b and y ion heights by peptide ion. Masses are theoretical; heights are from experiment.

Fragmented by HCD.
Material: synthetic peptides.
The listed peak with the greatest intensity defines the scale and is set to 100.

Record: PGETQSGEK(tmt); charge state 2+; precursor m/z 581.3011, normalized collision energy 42
155.081 70 b(2)
284.124 64 b(3)
376.276 62 y(1)
385.172 18 b(4)
505.318 23 y(2)
562.340 69 y(3)
649.372 100 y(4)
777.430 23 y(5)
878.478 22 y(6)
1064.542 8 y(8)

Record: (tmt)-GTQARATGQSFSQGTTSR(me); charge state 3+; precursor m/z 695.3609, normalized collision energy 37
189.135 100 y(1)
276.167 23 y(2)
287.192 22 b(1)
372.222 43 b(5)++
377.214 25 y(3)
478.262 28 y(4)
486.775 22 b(8)++
516.298 47 b(3)
535.283 62 y(5)
550.804 31 b(9)++
587.335 22 b(4)
594.320 57 b(10)++
663.342 27 y(6)
711.370 41 b(12)++
750.374 70 y(7)
775.400 27 b(13)++
803.910 18 b(14)++
854.434 20 b(15)++
897.442 40 y(8)
948.474 17 b(17)++
984.474 41 y(9)
1169.555 24 y(11)

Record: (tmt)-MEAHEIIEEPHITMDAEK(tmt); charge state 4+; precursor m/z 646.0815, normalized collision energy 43
349.678 58 b(4)++
361.211 6 b(1)
376.276 26 y(1)
414.200 100 b(5)++
470.742 40 b(6)++
490.253 39 b(2)
505.318 12 y(2)
527.284 12 b(7)++
561.290 63 b(3)
576.355 27 y(3)
587.310 3 y(8)++
591.805 16 b(8)++
635.837 2 y(9)++
656.326 9 b(9)++
691.382 20 y(4)
698.349 12 b(4)
704.853 2 b(10)++
821.421 1 y(12)++
822.423 12 y(5)
827.392 14 b(5)
923.471 25 y(6)
940.476 5 b(6)
1036.555 7 y(7)
1053.560 3 b(7)
1173.614 1 y(8)
1182.603 1 b(8)

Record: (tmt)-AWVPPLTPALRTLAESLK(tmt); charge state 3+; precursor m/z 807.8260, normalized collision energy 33
301.207 20 b(1)
376.276 7 y(1)
487.287 32 b(2)
489.360 2 y(2)
576.392 7 y(3)
586.355 70 b(3)
683.408 1 b(4)
705.434 3 y(4)
714.443 4 y(11)++
716.437 4 b(11)++
764.967 1 y(12)++
766.961 1 b(12)++
776.472 4 y(5)
821.509 1 y(13)++
870.035 6 y(14)++
889.556 2 y(6)
893.545 1 b(6)
918.561 100 y(15)++
923.543 3 b(15)++
967.059 1 b(16)++
968.096 11 y(16)++
990.603 3 y(7)
994.592 3 b(7)
1023.601 1 b(17)++
1061.135 10 y(17)++

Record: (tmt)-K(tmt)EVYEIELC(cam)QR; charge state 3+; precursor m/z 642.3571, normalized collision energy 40
175.119 37 y(1)
294.218 10 b(1)++
303.178 8 y(2)
358.739 81 b(2)++
408.273 32 b(3)++
463.208 9 y(3)
489.805 30 b(4)++
554.326 100 b(5)++
576.292 35 y(4)
587.428 5 b(1)
610.868 39 b(6)++
675.389 61 b(7)++
705.335 21 y(5)
716.471 8 b(2)
731.932 8 b(8)++
815.539 7 b(3)
818.419 28 y(6)
875.976 5 b(10)++
947.461 17 y(7)
978.602 6 b(4)
1107.645 13 b(5)
1110.525 32 y(8)
1209.593 17 y(9)
1220.729 3 b(6)
1338.636 13 y(10)
1349.772 4 b(7)